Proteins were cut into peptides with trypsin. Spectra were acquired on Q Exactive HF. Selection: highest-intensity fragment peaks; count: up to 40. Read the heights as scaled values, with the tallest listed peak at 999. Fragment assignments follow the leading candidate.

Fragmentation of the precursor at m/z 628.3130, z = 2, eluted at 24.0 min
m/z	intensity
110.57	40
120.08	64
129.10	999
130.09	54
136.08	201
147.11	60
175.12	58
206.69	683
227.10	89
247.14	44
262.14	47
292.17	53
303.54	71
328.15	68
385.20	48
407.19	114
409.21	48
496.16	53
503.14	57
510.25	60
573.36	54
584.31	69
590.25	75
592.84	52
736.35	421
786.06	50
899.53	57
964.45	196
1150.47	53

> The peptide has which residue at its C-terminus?
Lysine (K).

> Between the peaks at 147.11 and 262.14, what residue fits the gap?
The spacing comes out at 115.03. That corresponds to aspartate (D), residue mass 115.03.

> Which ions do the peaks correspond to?
129.10 is y(1)-H2O, 736.35 is y(6), 136.08 is imm. Y, 964.45 is y(8), 407.19 is b(3), 328.15 is internal PET, 120.08 is imm. F, 510.25 is y(4), 147.11 is y(1), 130.09 is y(1)-NH3, 292.17 is b(2), 409.21 is y(3), 262.14 is y(2)

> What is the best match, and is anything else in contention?
YKDIPETFDK (very high)